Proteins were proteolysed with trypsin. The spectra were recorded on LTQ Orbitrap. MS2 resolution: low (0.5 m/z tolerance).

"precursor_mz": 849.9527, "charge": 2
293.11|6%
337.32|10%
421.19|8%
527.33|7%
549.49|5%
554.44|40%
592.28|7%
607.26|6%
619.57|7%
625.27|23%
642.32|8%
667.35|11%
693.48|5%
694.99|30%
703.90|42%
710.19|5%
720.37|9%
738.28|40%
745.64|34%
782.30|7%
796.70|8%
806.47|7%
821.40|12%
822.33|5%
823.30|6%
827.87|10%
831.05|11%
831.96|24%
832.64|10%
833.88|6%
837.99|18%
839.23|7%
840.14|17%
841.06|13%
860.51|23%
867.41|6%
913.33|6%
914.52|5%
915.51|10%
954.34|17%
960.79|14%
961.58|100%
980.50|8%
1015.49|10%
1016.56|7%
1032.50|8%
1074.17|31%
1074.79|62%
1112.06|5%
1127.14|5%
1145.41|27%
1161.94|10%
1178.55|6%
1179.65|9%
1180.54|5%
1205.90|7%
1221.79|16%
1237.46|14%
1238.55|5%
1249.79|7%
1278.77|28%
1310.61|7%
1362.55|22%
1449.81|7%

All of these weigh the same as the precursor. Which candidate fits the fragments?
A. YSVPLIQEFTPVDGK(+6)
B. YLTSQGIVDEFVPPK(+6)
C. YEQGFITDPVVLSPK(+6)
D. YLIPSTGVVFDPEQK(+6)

It's C: YEQGFITDPVVLSPK(+6). The counts of b and y ions that match are 1 for A, 1 for B, 18 for C and 2 for D.

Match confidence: 99%
Fragment annotation:
  293.11 b2
  337.32 y3
  421.19 b3
  549.49 y5
  607.26 b5-H2O
  625.27 b5
  694.99 y13-H2O²⁺
  703.90 y13²⁺
  720.37 b6-H2O
  738.28 b6
  745.64 y7
  821.40 b7-H2O
  860.51 y8
  954.34 b8
  961.58 y9
  1074.79 y10
  1221.79 y11
  1249.79 b11
  1278.77 y12
  1362.55 b12
  1449.81 b13